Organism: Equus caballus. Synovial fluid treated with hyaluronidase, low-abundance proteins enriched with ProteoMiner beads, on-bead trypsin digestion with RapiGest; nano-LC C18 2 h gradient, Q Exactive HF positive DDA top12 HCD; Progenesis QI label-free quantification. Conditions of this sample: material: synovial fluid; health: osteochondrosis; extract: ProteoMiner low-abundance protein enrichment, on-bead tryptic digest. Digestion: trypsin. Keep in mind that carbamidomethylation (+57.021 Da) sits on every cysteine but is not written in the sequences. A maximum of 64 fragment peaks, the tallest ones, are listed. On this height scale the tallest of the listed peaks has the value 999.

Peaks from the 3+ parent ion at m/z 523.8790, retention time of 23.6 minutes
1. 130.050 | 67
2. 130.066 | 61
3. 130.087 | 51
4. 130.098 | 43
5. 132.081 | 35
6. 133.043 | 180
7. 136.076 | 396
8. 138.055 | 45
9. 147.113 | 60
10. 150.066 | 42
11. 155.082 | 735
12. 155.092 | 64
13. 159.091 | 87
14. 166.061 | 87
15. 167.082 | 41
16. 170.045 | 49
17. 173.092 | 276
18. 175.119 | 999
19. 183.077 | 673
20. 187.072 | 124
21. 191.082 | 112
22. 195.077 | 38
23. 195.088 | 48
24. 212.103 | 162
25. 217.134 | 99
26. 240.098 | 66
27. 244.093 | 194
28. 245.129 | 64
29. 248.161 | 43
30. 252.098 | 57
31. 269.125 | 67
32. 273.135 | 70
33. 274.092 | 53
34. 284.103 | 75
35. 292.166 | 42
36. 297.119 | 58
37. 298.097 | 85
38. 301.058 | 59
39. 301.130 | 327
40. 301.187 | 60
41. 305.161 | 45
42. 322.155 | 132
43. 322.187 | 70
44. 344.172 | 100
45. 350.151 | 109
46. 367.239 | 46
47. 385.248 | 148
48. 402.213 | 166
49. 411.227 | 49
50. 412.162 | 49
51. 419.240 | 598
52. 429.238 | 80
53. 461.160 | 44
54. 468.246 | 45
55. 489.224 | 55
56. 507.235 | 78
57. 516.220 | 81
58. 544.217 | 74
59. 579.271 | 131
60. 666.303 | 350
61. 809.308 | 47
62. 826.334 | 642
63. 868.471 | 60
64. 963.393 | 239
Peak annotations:
y1+ +R	175.119
y2+ +F	322.187
y3+ +P	419.240
y4+ +C	579.271
y5+ +S	666.303
y6+ +C	826.334
y7+ +H	963.393
y2-NH3+	305.161
y3-NH3+	402.213
y6-NH3+	809.308
b2-H2O+	183.077
b3-H2O+	240.098
b4-H2O+	297.119
a2+	173.092
int. GE	187.072
int. PF-CO	217.134
int. GGE	244.093
int. PF	245.129
int. YH-CO	273.135
int. HC	298.097
int. YH	301.130
int. YHC	461.160
imm C(cam)	133.043
imm Y	136.076
Best hit: EAGGEYHCSCPFR 0.99
Error: +1.0 ppm; Explained intensity: 64%; Measured neutral mass: 1568.615 Da